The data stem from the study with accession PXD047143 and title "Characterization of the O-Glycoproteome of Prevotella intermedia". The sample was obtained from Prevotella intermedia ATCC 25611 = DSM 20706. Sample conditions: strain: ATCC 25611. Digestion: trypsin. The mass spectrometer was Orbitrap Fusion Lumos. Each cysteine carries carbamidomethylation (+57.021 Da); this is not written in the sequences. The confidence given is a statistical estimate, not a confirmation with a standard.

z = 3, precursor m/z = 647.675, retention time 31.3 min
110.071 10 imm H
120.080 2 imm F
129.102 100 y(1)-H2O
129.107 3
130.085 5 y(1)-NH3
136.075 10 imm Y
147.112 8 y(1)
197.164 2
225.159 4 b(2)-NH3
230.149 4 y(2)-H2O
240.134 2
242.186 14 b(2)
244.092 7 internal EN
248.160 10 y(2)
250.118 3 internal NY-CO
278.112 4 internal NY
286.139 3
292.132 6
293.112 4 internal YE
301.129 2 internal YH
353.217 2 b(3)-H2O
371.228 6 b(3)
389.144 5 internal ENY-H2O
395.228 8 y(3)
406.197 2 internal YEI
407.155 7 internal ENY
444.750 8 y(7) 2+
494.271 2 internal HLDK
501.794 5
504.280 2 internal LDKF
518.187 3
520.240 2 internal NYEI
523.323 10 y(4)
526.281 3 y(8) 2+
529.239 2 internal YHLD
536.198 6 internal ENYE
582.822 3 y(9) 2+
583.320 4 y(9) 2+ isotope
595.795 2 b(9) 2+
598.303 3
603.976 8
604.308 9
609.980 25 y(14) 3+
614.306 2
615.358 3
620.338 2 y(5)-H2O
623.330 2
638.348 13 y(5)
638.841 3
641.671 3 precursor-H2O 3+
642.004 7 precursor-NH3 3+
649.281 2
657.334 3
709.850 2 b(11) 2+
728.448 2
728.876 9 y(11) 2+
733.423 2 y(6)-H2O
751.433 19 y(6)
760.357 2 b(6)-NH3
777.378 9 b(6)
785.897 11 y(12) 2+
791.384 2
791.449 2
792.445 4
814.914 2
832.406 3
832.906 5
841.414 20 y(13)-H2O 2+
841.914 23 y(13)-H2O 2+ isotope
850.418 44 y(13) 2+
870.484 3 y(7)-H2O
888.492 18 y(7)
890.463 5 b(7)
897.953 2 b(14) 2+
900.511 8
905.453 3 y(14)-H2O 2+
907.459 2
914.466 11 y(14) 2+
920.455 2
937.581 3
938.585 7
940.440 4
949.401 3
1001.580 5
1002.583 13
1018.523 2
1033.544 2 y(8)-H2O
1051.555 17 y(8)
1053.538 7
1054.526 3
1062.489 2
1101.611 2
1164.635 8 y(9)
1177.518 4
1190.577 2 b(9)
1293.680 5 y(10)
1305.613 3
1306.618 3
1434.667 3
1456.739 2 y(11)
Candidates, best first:
* LKENYEIYHLDKFTK 99%
Formula: C91H137N21O26
Calculated monoisotopic mass: 1940.0044 Da
Share of listed intensity explained: 77%
Bonds covered: 14 of 14
Observed mass: 1940.003 Da